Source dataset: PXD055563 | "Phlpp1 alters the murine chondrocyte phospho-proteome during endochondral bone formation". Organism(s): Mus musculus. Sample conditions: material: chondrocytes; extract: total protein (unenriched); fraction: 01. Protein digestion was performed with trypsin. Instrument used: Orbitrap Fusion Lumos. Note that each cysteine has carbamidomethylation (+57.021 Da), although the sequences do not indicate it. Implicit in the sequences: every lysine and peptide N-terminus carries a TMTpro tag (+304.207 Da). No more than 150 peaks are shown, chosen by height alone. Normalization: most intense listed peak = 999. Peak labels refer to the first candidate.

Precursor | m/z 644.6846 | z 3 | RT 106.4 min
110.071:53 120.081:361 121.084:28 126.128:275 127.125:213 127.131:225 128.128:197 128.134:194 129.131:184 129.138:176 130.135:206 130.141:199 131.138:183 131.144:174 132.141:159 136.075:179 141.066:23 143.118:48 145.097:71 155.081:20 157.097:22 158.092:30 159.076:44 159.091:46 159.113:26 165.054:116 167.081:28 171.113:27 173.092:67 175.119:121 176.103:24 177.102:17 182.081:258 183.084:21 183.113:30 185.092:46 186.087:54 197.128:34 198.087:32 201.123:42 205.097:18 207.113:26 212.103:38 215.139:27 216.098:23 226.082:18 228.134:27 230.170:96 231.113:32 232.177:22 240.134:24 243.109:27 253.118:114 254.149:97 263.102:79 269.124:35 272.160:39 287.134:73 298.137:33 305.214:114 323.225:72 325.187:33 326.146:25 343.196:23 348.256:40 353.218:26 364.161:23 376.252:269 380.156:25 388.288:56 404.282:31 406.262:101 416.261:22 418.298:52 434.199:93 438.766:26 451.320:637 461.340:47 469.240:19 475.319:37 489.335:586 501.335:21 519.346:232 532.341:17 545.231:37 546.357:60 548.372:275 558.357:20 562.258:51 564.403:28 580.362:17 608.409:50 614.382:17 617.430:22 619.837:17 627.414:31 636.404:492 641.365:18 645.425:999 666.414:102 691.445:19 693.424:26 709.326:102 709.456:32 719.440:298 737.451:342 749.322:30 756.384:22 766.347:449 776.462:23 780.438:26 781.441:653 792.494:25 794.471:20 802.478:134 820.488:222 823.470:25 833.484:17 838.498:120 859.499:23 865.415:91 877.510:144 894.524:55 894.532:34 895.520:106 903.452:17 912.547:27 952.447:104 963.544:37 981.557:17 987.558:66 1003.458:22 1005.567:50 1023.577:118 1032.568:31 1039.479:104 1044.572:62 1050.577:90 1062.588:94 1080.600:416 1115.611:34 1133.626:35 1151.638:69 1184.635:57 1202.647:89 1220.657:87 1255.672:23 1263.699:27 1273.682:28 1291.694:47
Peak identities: 120.081 -> Imm-F, 121.084 -> Imm-F isotope, 126.128 -> reporter, 127.125 -> reporter, 127.131 -> reporter, 128.128 -> reporter, 128.134 -> reporter, 129.131 -> reporter, 129.138 -> reporter, 130.135 -> reporter, 130.141 -> reporter, 131.138 -> reporter, 131.144 -> reporter, 132.141 -> reporter, 136.075 -> Imm-Y, 141.066 -> internal-TG-H2O, 143.118 -> internal-AV-CO, 145.097 -> internal-TA-CO, 155.081 -> internal-TA-H2O, 157.097 -> internal-VG, 158.092 -> internal-GQ-CO, 159.076 -> internal-TG, 171.113 -> internal-AV, 173.092 -> internal-TA, 182.081 -> y1, 183.084 -> y1 isotope, 186.087 -> internal-GQ, 197.128 -> internal-LT-H2O, 198.087 -> internal-GAS-H2O, 215.139 -> internal-LT, 216.098 -> internal-GAS, 228.134 -> internal-AVG, 243.109 -> internal-GQG, 253.118 -> y2, 254.149 -> internal-GLT-H2O, 269.124 -> internal-TGQ-H2O, 272.160 -> internal-GLT, 287.134 -> internal-TGQ, 305.214 -> tag ion, 343.196 -> internal-GLTA, 348.256 -> a1, 376.252 -> b1, 461.340 -> a2, 489.335 -> b2, 608.409 -> a3, 636.404 -> b3, 709.456 -> a4, 719.440 -> b4-H2O, 737.451 -> b4, 820.488 -> b5-H2O, 838.498 -> b5, 877.510 -> b6-H2O, 895.520 -> b6, 1005.567 -> b7-H2O, 1023.577 -> b7, 1062.588 -> b8-H2O, 1080.600 -> b8, 1133.626 -> b9-H2O, 1151.638 -> b9, 1220.657 -> b10-H2O, 1291.694 -> b11-H2O
Candidates:
1. AIFTTGQGASAVGLTAY (prob. 0.99)
Calculated monoisotopic mass: 1931.0325 Da | Error: -0.3 ppm | Bonds covered: 11 of 16 | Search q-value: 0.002 | Protein: DNA replication licensing factor MCM2 (Mcm2, P97310) | Residues: 543-559 | Taxon: Mus musculus | Neutral mass: 1931.032 Da | Cleavage: one end was not made by the enzyme